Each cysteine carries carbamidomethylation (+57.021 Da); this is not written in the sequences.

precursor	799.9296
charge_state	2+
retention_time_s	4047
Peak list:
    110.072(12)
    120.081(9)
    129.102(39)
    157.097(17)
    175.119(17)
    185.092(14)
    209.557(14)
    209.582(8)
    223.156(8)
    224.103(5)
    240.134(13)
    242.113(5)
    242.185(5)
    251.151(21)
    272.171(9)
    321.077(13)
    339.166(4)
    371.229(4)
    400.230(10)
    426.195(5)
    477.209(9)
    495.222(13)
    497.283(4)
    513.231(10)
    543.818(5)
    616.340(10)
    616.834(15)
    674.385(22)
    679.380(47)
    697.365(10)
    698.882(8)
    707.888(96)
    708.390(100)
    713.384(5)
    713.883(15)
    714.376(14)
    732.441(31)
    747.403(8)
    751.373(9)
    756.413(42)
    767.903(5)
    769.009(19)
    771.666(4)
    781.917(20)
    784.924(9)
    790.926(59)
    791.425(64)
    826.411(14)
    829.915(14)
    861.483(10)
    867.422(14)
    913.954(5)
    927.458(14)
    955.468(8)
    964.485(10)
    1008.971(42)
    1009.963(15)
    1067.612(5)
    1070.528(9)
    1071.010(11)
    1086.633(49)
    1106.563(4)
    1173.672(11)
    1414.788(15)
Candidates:
* SPGPSSPKEPLLFSR: 99%
Modified residues: none
Elemental formula: C72H115N19O22
Intensity explained: 57%
Bond coverage: 9 of 14
From protein: LIM domain kinase 2 (LIMK2, P53671)
Residues: 293-307
Taxon: Homo sapiens
Stretches of unproven order: P7-K8, P10-S14
Assignments: y1 175.119; y6 732.441; y7 861.483; y9 1086.633; y9^2 543.818; y10 1173.672; y12^2 679.380; y13^2 707.888; y14^2 756.413; b2 185.092; b3 242.113; b4 339.166; b5 426.195; b6 513.231; b9 867.422; y13-H2O^2 698.882; y14-H2O^2 747.403; b3-H2O 224.103; b6-H2O 495.222; a2 157.097; parent-H2O^2 790.926; parent-NH3^2 791.425; Imm-F 120.081; y13^2 isotope 708.390

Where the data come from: Sample organism: Homo sapiens. Sample details: material: cultured breast cancer cells. The protease used was trypsin. Method used for fragmentation: HCD.